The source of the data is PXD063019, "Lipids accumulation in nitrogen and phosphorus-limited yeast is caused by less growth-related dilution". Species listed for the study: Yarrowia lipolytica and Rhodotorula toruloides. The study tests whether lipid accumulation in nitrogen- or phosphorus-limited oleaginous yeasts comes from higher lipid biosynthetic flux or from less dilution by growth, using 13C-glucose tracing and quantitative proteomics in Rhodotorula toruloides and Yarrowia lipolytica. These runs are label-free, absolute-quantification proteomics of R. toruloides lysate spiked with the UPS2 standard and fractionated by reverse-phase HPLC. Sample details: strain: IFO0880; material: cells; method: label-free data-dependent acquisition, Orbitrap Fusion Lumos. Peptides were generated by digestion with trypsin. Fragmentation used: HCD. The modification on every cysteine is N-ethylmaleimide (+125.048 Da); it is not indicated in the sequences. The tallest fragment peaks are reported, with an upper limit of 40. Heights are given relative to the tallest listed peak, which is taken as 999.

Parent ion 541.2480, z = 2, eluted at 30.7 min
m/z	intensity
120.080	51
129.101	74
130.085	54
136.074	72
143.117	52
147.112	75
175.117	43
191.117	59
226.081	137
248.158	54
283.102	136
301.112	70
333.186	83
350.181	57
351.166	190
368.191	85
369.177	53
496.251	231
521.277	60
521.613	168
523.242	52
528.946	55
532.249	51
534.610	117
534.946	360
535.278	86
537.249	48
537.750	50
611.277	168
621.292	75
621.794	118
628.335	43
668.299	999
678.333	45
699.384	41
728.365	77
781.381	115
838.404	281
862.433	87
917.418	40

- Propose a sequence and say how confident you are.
  ENGLGDYTGR
Estimated probability: 99%

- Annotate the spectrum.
  y1 +R 175.117
y3 +TG 333.186
y4 +Y 496.251
y5 +D 611.277
y6 +G 668.299
y7 +L 781.381
y8 +G 838.404
b3 +ENG 301.112
b2-H2O 226.081
b3-H2O 283.102
imm Y 136.074

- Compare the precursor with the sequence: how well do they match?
  That is an error of -2.0 ppm, since the calculated m/z is 541.2491.

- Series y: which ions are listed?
  y1, y3, y4, y5, y6, y7 and y8.